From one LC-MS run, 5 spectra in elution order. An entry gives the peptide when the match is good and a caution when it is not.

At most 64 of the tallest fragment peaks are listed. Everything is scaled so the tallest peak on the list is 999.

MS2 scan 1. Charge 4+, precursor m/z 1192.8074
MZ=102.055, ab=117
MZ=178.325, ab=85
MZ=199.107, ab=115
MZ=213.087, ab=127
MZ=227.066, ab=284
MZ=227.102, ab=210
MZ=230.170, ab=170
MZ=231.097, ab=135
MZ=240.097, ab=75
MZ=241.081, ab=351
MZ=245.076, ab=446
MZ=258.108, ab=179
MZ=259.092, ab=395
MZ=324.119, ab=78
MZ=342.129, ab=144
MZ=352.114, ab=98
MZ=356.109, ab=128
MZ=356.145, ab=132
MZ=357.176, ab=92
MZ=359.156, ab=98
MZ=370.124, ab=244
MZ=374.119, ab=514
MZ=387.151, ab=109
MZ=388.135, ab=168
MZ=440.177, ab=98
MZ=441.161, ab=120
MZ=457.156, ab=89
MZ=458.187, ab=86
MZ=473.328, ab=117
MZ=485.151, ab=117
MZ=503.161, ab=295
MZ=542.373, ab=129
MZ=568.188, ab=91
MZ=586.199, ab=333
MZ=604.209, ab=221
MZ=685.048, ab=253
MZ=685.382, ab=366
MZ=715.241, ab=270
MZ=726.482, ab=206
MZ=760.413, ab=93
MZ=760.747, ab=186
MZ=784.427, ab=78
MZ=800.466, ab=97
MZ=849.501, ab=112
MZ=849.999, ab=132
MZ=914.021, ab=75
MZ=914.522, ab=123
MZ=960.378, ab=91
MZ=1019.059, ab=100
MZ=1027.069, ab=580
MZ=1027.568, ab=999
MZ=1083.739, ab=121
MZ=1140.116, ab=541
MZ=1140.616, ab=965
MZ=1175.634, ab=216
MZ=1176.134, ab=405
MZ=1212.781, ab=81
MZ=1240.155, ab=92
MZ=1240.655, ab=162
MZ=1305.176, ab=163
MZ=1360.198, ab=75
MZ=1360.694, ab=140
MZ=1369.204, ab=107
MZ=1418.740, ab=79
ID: (tmt)-TEQVEEQY(ph)EEEEEAQEEEVQEEAPEPEEK(tmt)PRPK(tmt)
Reliability: uncertain, 40%
Runners-up: (tmt)-T(ph)EQVEEQYEEEEEAQEEEVQEEAPEPEEK(tmt)PRPK(tmt) - outside chance, 20%
Fragment assignments (best match):
MZ=102.055, ab=117, assignment=imm. E
MZ=178.325, ab=85, assignment=none
MZ=199.107, ab=115, assignment=none
MZ=213.087, ab=127, assignment=none
MZ=227.066, ab=284, assignment=none
MZ=227.102, ab=210, assignment=none
MZ=230.170, ab=170, assignment=tag ion
MZ=231.097, ab=135, assignment=none
MZ=240.097, ab=75, assignment=none
MZ=241.081, ab=351, assignment=none
MZ=245.076, ab=446, assignment=none
MZ=258.108, ab=179, assignment=none
MZ=259.092, ab=395, assignment=none
MZ=324.119, ab=78, assignment=none
MZ=342.129, ab=144, assignment=none
MZ=352.114, ab=98, assignment=none
MZ=356.109, ab=128, assignment=none
MZ=356.145, ab=132, assignment=none
MZ=357.176, ab=92, assignment=none
MZ=359.156, ab=98, assignment=none
MZ=370.124, ab=244, assignment=none
MZ=374.119, ab=514, assignment=none
MZ=387.151, ab=109, assignment=none
MZ=388.135, ab=168, assignment=none
MZ=440.177, ab=98, assignment=none
MZ=441.161, ab=120, assignment=none
MZ=457.156, ab=89, assignment=none
MZ=458.187, ab=86, assignment=none
MZ=473.328, ab=117, assignment=y2
MZ=485.151, ab=117, assignment=none
MZ=503.161, ab=295, assignment=none
MZ=542.373, ab=129, assignment=y5^2
MZ=568.188, ab=91, assignment=none
MZ=586.199, ab=333, assignment=none
MZ=604.209, ab=221, assignment=none
MZ=685.048, ab=253, assignment=none
MZ=685.382, ab=366, assignment=none
MZ=715.241, ab=270, assignment=none
MZ=726.482, ab=206, assignment=y4
MZ=760.413, ab=93, assignment=none
MZ=760.747, ab=186, assignment=none
MZ=784.427, ab=78, assignment=none
MZ=800.466, ab=97, assignment=none
MZ=849.501, ab=112, assignment=none
MZ=849.999, ab=132, assignment=none
MZ=914.021, ab=75, assignment=none
MZ=914.522, ab=123, assignment=none
MZ=960.378, ab=91, assignment=none
MZ=1019.059, ab=100, assignment=none
MZ=1027.069, ab=580, assignment=none
MZ=1027.568, ab=999, assignment=none
MZ=1083.739, ab=121, assignment=y5
MZ=1140.116, ab=541, assignment=none
MZ=1140.616, ab=965, assignment=none
MZ=1175.634, ab=216, assignment=y16^2
MZ=1176.134, ab=405, assignment=y16^2 iso1
MZ=1212.781, ab=81, assignment=y6
MZ=1240.155, ab=92, assignment=y17^2
MZ=1240.655, ab=162, assignment=y17^2 iso1
MZ=1305.176, ab=163, assignment=none
MZ=1360.198, ab=75, assignment=y19-17^2
MZ=1360.694, ab=140, assignment=y19-17^2 iso1
MZ=1369.204, ab=107, assignment=none
MZ=1418.740, ab=79, assignment=none

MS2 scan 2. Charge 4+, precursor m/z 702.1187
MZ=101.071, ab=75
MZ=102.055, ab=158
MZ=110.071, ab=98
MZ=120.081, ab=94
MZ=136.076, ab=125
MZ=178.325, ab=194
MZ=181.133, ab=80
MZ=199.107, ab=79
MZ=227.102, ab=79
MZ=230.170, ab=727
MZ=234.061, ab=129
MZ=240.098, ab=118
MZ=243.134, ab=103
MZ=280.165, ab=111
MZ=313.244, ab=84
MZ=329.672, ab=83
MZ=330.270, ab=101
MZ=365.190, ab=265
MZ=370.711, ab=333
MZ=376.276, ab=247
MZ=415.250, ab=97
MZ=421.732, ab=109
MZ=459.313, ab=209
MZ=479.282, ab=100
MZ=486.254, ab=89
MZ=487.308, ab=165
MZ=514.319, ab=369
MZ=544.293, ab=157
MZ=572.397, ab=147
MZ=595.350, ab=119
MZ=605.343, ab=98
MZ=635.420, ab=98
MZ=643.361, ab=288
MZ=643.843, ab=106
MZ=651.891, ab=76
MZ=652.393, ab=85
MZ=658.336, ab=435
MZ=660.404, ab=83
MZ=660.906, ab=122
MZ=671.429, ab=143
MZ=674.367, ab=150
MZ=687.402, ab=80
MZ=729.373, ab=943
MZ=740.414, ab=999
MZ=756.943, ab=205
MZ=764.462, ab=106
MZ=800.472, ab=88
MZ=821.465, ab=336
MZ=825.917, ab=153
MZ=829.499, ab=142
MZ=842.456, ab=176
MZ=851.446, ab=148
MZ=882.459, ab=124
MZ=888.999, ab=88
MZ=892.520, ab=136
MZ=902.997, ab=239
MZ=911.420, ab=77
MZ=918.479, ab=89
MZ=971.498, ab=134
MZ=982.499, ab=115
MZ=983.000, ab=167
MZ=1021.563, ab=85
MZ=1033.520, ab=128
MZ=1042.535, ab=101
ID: (tmt)-NAENAIEALK(tmt)EY(ph)EPEMGK(tmt) with an M+2 precursor
Reliability: probable, 90%
Modifications: a TMT 6/10/11-plex tag on the N-terminus, a TMT 6/10/11-plex tag on K10, phosphorylation on Y12 and a TMT 6/10/11-plex tag on K18
Formula: C111[13C]12H199N25[15N]3O41PS
Theoretical neutral mass: 2802.4119 Da
Intensity explained: 35%
Fragment assignments:
MZ=101.071, ab=75, assignment=none
MZ=102.055, ab=158, assignment=imm. E
MZ=110.071, ab=98, assignment=none
MZ=120.081, ab=94, assignment=none
MZ=136.076, ab=125, assignment=imm. Y
MZ=178.325, ab=194, assignment=none
MZ=181.133, ab=80, assignment=none
MZ=199.107, ab=79, assignment=none
MZ=227.102, ab=79, assignment=none
MZ=230.170, ab=727, assignment=tag ion
MZ=234.061, ab=129, assignment=none
MZ=240.098, ab=118, assignment=none
MZ=243.134, ab=103, assignment=none
MZ=280.165, ab=111, assignment=none
MZ=313.244, ab=84, assignment=none
MZ=329.672, ab=83, assignment=none
MZ=330.270, ab=101, assignment=none
MZ=365.190, ab=265, assignment=none
MZ=370.711, ab=333, assignment=none
MZ=376.276, ab=247, assignment=y1
MZ=415.250, ab=97, assignment=b2
MZ=421.732, ab=109, assignment=none
MZ=459.313, ab=209, assignment=none
MZ=479.282, ab=100, assignment=none
MZ=486.254, ab=89, assignment=none
MZ=487.308, ab=165, assignment=none
MZ=514.319, ab=369, assignment=none
MZ=544.293, ab=157, assignment=b3
MZ=572.397, ab=147, assignment=none
MZ=595.350, ab=119, assignment=none
MZ=605.343, ab=98, assignment=none
MZ=635.420, ab=98, assignment=none
MZ=643.361, ab=288, assignment=none
MZ=643.843, ab=106, assignment=none
MZ=651.891, ab=76, assignment=none
MZ=652.393, ab=85, assignment=none
MZ=658.336, ab=435, assignment=b4
MZ=660.404, ab=83, assignment=none
MZ=660.906, ab=122, assignment=none
MZ=671.429, ab=143, assignment=internal EALK(tmt)
MZ=674.367, ab=150, assignment=none
MZ=687.402, ab=80, assignment=none
MZ=729.373, ab=943, assignment=b5
MZ=740.414, ab=999, assignment=none
MZ=756.943, ab=205, assignment=b10^2
MZ=764.462, ab=106, assignment=none
MZ=800.472, ab=88, assignment=none
MZ=821.465, ab=336, assignment=b11^2
MZ=825.917, ab=153, assignment=none
MZ=829.499, ab=142, assignment=none
MZ=842.456, ab=176, assignment=b6
MZ=851.446, ab=148, assignment=none
MZ=882.459, ab=124, assignment=none
MZ=888.999, ab=88, assignment=none
MZ=892.520, ab=136, assignment=none
MZ=902.997, ab=239, assignment=none
MZ=911.420, ab=77, assignment=none
MZ=918.479, ab=89, assignment=none
MZ=971.498, ab=134, assignment=b7
MZ=982.499, ab=115, assignment=none
MZ=983.000, ab=167, assignment=none
MZ=1021.563, ab=85, assignment=none
MZ=1033.520, ab=128, assignment=none
MZ=1042.535, ab=101, assignment=b8

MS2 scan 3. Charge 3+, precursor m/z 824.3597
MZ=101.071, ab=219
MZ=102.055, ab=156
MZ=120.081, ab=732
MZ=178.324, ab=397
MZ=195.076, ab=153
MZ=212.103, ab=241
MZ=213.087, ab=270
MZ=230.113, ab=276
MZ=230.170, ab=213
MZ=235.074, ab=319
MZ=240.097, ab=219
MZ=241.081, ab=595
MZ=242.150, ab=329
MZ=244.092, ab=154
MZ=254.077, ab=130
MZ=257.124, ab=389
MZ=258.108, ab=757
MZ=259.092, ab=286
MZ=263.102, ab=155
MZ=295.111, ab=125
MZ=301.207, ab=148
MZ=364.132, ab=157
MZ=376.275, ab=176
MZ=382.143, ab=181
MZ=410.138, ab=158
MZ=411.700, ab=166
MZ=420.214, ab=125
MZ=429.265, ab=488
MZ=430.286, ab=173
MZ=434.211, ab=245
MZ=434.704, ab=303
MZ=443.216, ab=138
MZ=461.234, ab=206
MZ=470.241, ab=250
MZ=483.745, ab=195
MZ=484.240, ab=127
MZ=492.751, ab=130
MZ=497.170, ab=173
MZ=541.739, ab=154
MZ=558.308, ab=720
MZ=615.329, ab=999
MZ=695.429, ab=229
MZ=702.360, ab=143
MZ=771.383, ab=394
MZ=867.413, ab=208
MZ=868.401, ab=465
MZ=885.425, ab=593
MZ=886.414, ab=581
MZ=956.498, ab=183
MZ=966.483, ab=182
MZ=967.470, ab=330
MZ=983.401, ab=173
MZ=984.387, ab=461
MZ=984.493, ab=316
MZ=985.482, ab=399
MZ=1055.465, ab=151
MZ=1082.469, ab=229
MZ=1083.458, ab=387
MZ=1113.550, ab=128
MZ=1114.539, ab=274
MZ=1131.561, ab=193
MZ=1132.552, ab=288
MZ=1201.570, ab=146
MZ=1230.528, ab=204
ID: (tmt)-AGAEGSS(ph)NVFSM(ox)FDQTQIQE
Reliability: probable, 85%
Modifications: a TMT 6/10/11-plex tag on the N-terminus, phosphorylation on S7 and oxidation on M12
Formula: C98[13C]4H157N25[15N]O41PS
Theoretical neutral mass: 2470.0562 Da
Error: +0.4 ppm
Intensity explained: 41%
Source protein: Myosin regulatory light chain 11 (Myl11, P97457)
Fragment assignments:
MZ=101.071, ab=219, assignment=imm. Q
MZ=102.055, ab=156, assignment=imm. E
MZ=120.081, ab=732, assignment=imm. F
MZ=178.324, ab=397, assignment=none
MZ=195.076, ab=153, assignment=none
MZ=212.103, ab=241, assignment=none
MZ=213.087, ab=270, assignment=none
MZ=230.113, ab=276, assignment=none
MZ=230.170, ab=213, assignment=tag ion
MZ=235.074, ab=319, assignment=none
MZ=240.097, ab=219, assignment=none
MZ=241.081, ab=595, assignment=none
MZ=242.150, ab=329, assignment=none
MZ=244.092, ab=154, assignment=none
MZ=254.077, ab=130, assignment=none
MZ=257.124, ab=389, assignment=none
MZ=258.108, ab=757, assignment=y2-18
MZ=259.092, ab=286, assignment=y2-17
MZ=263.102, ab=155, assignment=none
MZ=295.111, ab=125, assignment=none
MZ=301.207, ab=148, assignment=b1
MZ=364.132, ab=157, assignment=internal FSM(ox)-18
MZ=376.275, ab=176, assignment=none
MZ=382.143, ab=181, assignment=internal FSM(ox)
MZ=410.138, ab=158, assignment=internal M(ox)FD
MZ=411.700, ab=166, assignment=none
MZ=420.214, ab=125, assignment=none
MZ=429.265, ab=488, assignment=b3
MZ=430.286, ab=173, assignment=none
MZ=434.211, ab=245, assignment=none
MZ=434.704, ab=303, assignment=none
MZ=443.216, ab=138, assignment=none
MZ=461.234, ab=206, assignment=none
MZ=470.241, ab=250, assignment=none
MZ=483.745, ab=195, assignment=none
MZ=484.240, ab=127, assignment=none
MZ=492.751, ab=130, assignment=none
MZ=497.170, ab=173, assignment=internal SM(ox)FD
MZ=541.739, ab=154, assignment=none
MZ=558.308, ab=720, assignment=b4
MZ=615.329, ab=999, assignment=b5
MZ=695.429, ab=229, assignment=none
MZ=702.360, ab=143, assignment=b6
MZ=771.383, ab=394, assignment=b7-98
MZ=867.413, ab=208, assignment=none
MZ=868.401, ab=465, assignment=none
MZ=885.425, ab=593, assignment=b8-98
MZ=886.414, ab=581, assignment=none
MZ=956.498, ab=183, assignment=none
MZ=966.483, ab=182, assignment=none
MZ=967.470, ab=330, assignment=none
MZ=983.401, ab=173, assignment=b8
MZ=984.387, ab=461, assignment=none
MZ=984.493, ab=316, assignment=b9-98
MZ=985.482, ab=399, assignment=none
MZ=1055.465, ab=151, assignment=none
MZ=1082.469, ab=229, assignment=b9
MZ=1083.458, ab=387, assignment=none
MZ=1113.550, ab=128, assignment=none
MZ=1114.539, ab=274, assignment=none
MZ=1131.561, ab=193, assignment=b10-98
MZ=1132.552, ab=288, assignment=none
MZ=1201.570, ab=146, assignment=none
MZ=1230.528, ab=204, assignment=none

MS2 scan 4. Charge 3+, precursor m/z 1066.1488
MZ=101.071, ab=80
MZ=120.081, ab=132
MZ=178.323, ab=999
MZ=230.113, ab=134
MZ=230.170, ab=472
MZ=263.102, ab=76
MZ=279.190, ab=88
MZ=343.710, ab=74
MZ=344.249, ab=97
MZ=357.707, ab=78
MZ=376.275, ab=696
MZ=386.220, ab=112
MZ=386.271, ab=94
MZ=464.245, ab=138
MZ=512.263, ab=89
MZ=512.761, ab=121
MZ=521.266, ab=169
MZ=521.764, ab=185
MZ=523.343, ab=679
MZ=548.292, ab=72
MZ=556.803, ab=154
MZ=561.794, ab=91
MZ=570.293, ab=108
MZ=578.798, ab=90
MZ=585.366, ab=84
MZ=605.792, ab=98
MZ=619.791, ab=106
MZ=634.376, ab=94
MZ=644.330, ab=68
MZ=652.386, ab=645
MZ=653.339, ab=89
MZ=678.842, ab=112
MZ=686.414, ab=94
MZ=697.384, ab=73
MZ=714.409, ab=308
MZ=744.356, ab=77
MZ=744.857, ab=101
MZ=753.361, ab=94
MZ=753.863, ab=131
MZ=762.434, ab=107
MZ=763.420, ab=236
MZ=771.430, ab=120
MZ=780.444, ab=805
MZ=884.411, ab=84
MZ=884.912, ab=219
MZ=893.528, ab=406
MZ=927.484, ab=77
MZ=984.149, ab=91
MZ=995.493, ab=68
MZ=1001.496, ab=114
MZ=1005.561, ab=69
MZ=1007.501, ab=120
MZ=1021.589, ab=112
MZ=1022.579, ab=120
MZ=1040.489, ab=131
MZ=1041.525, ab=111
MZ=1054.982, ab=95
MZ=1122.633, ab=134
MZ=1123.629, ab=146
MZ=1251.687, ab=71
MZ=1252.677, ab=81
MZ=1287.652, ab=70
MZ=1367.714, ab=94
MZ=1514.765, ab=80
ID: (tmt)-RAGAEGSS(ph)NVFS(ph)MFDQTQIQEFK(tmt) with an M+1 precursor
Reliability: outside chance, 35%
Runners-up: (tmt)-RAGAEGS(ph)SNVFS(ph)MFDQ(deam)TQIQEFK(tmt) - outside chance, 35%; (tmt)-RAGAEGSS(ph)NVFSMFDQT(ph)QIQEFK(tmt) with an M+1 precursor - outside chance, 10%; (tmt)-RAGAEGS(ph)SNVFS(ph)MFDQTQIQEFK(tmt) with an M+1 precursor - outside chance, 10%
Source protein: Myosin regulatory light chain 11 (Myl11, P97457)
Fragment assignments (best match):
MZ=101.071, ab=80, assignment=imm. Q
MZ=120.081, ab=132, assignment=imm. F
MZ=178.323, ab=999, assignment=none
MZ=230.113, ab=134, assignment=internal QT
MZ=230.170, ab=472, assignment=tag ion
MZ=263.102, ab=76, assignment=internal FD
MZ=279.190, ab=88, assignment=none
MZ=343.710, ab=74, assignment=none
MZ=344.249, ab=97, assignment=none
MZ=357.707, ab=78, assignment=b5^2
MZ=376.275, ab=696, assignment=y1
MZ=386.220, ab=112, assignment=b6^2
MZ=386.271, ab=94, assignment=b1
MZ=464.245, ab=138, assignment=b8-98^2
MZ=512.263, ab=89, assignment=none
MZ=512.761, ab=121, assignment=none
MZ=521.266, ab=169, assignment=b9-98^2
MZ=521.764, ab=185, assignment=b9-98^2 iso1
MZ=523.343, ab=679, assignment=y2
MZ=548.292, ab=72, assignment=none
MZ=556.803, ab=154, assignment=none
MZ=561.794, ab=91, assignment=none
MZ=570.293, ab=108, assignment=none
MZ=578.798, ab=90, assignment=none
MZ=585.366, ab=84, assignment=b4
MZ=605.792, ab=98, assignment=none
MZ=619.791, ab=106, assignment=b10^2
MZ=634.376, ab=94, assignment=y3-18
MZ=644.330, ab=68, assignment=b11-98^2
MZ=652.386, ab=645, assignment=y3
MZ=653.339, ab=89, assignment=none
MZ=678.842, ab=112, assignment=none
MZ=686.414, ab=94, assignment=a5
MZ=697.384, ab=73, assignment=b5-17
MZ=714.409, ab=308, assignment=b5
MZ=744.356, ab=77, assignment=none
MZ=744.857, ab=101, assignment=none
MZ=753.361, ab=94, assignment=none
MZ=753.863, ab=131, assignment=none
MZ=762.434, ab=107, assignment=y4-18
MZ=763.420, ab=236, assignment=y4-17
MZ=771.430, ab=120, assignment=b6
MZ=780.444, ab=805, assignment=y4
MZ=884.411, ab=84, assignment=none
MZ=884.912, ab=219, assignment=none
MZ=893.528, ab=406, assignment=y5
MZ=927.484, ab=77, assignment=b8-98
MZ=984.149, ab=91, assignment=none
MZ=995.493, ab=68, assignment=none
MZ=1001.496, ab=114, assignment=none
MZ=1005.561, ab=69, assignment=none
MZ=1007.501, ab=120, assignment=none
MZ=1021.589, ab=112, assignment=y6
MZ=1022.579, ab=120, assignment=none
MZ=1040.489, ab=131, assignment=none
MZ=1041.525, ab=111, assignment=b9-98
MZ=1054.982, ab=95, assignment=none
MZ=1122.633, ab=134, assignment=y7
MZ=1123.629, ab=146, assignment=y7 iso1
MZ=1251.687, ab=71, assignment=none
MZ=1252.677, ab=81, assignment=none
MZ=1287.652, ab=70, assignment=b11-98
MZ=1367.714, ab=94, assignment=none
MZ=1514.765, ab=80, assignment=none

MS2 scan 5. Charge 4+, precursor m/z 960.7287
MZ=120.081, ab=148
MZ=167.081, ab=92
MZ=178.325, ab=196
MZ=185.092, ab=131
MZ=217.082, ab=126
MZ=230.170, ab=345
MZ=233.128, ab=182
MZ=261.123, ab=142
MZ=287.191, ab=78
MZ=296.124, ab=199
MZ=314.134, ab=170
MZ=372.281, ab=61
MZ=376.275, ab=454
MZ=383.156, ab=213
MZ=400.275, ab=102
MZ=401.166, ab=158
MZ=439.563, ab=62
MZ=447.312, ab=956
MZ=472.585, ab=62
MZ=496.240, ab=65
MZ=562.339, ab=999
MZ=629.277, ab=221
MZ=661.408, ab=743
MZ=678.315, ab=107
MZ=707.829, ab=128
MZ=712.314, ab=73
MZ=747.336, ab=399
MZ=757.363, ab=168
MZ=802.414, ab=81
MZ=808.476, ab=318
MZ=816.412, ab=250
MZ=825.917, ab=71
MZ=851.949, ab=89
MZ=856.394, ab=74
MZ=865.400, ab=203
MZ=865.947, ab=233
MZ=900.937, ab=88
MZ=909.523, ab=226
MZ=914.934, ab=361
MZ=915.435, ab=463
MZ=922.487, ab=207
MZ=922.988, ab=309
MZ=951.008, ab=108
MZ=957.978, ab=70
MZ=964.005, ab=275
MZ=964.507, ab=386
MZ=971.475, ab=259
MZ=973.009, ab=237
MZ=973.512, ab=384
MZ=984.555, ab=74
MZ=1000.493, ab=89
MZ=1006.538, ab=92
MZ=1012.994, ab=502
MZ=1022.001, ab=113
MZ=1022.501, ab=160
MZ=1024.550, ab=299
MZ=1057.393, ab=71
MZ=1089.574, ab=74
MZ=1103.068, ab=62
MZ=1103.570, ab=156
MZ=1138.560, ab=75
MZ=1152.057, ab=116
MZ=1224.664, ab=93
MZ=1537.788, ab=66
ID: (tmt)-GIC(mmts)ES(ph)PDK(tmt)VSQ(deam)VLTPYPSESLDTFVDAK(tmt)
Reliability: probable, 90%
Modifications: a TMT 6/10/11-plex tag on the N-terminus, methylthio (MMTS) blocking on C3, phosphorylation on S5, a TMT 6/10/11-plex tag on K8, deamidation on Q11 and a TMT 6/10/11-plex tag on K28
Formula: C158[13C]12H271N33[15N]3O57PS2
Theoretical neutral mass: 3838.8906 Da
Error: -1.3 ppm
Intensity explained: 83%
Source protein: Isoform 3 of Titin (Ttn, A2ASS6-3)
Fragment assignments:
MZ=120.081, ab=148, assignment=imm. F
MZ=167.081, ab=92, assignment=internal PS-18
MZ=178.325, ab=196, assignment=none
MZ=185.092, ab=131, assignment=internal PS
MZ=217.082, ab=126, assignment=internal SQ(deam)
MZ=230.170, ab=345, assignment=tag ion
MZ=233.128, ab=182, assignment=internal PY-28
MZ=261.123, ab=142, assignment=internal PY
MZ=287.191, ab=78, assignment=b1
MZ=296.124, ab=199, assignment=internal PSE-18
MZ=314.134, ab=170, assignment=internal PSE
MZ=372.281, ab=61, assignment=a2
MZ=376.275, ab=454, assignment=y1
MZ=383.156, ab=213, assignment=none
MZ=400.275, ab=102, assignment=b2
MZ=401.166, ab=158, assignment=internal PSES
MZ=439.563, ab=62, assignment=none
MZ=447.312, ab=956, assignment=y2
MZ=472.585, ab=62, assignment=none
MZ=496.240, ab=65, assignment=none
MZ=562.339, ab=999, assignment=y3
MZ=629.277, ab=221, assignment=internal PSESLD
MZ=661.408, ab=743, assignment=y4
MZ=678.315, ab=107, assignment=b4
MZ=707.829, ab=128, assignment=b8^2
MZ=712.314, ab=73, assignment=none
MZ=747.336, ab=399, assignment=b5-98
MZ=757.363, ab=168, assignment=b9^2
MZ=802.414, ab=81, assignment=none
MZ=808.476, ab=318, assignment=y5
MZ=816.412, ab=250, assignment=b11-98^2
MZ=825.917, ab=71, assignment=none
MZ=851.949, ab=89, assignment=none
MZ=856.394, ab=74, assignment=b11-18^2
MZ=865.400, ab=203, assignment=b11^2
MZ=865.947, ab=233, assignment=b12-98^2
MZ=900.937, ab=88, assignment=none
MZ=909.523, ab=226, assignment=y6
MZ=914.934, ab=361, assignment=b12^2
MZ=915.435, ab=463, assignment=b12^2 iso1
MZ=922.487, ab=207, assignment=b13-98^2
MZ=922.988, ab=309, assignment=b13-98^2 iso1
MZ=951.008, ab=108, assignment=none
MZ=957.978, ab=70, assignment=none
MZ=964.005, ab=275, assignment=none
MZ=964.507, ab=386, assignment=none
MZ=971.475, ab=259, assignment=b13^2
MZ=973.009, ab=237, assignment=b14-98^2
MZ=973.512, ab=384, assignment=b14-98^2 iso1
MZ=984.555, ab=74, assignment=none
MZ=1000.493, ab=89, assignment=none
MZ=1006.538, ab=92, assignment=none
MZ=1012.994, ab=502, assignment=b14-18^2
MZ=1022.001, ab=113, assignment=b14^2
MZ=1022.501, ab=160, assignment=b14^2 iso1
MZ=1024.550, ab=299, assignment=y7
MZ=1057.393, ab=71, assignment=b7
MZ=1089.574, ab=74, assignment=none
MZ=1103.068, ab=62, assignment=b16-98^2
MZ=1103.570, ab=156, assignment=b16-98^2 iso1
MZ=1138.560, ab=75, assignment=none
MZ=1152.057, ab=116, assignment=b16^2
MZ=1224.664, ab=93, assignment=y9
MZ=1537.788, ab=66, assignment=y12

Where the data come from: The sample was sourced from Mus musculus. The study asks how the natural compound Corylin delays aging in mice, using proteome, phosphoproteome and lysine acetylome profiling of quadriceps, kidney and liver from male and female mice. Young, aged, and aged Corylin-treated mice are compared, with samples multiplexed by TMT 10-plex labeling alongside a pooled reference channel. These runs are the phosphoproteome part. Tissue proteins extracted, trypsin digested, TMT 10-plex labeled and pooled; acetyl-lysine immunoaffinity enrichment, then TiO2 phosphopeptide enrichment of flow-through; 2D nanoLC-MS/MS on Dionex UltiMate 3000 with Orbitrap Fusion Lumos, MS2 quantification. The sample: strain: C57BL/6J; material: quadriceps muscle; extract: TiO2 phosphopeptide enrichment (acetyl-lysine flow-through); sex: female; mixed groups: young, aged, aged + Corylin, pooled reference. Proteolysis: trypsin. The instrument in this experiment was Orbitrap Fusion Lumos.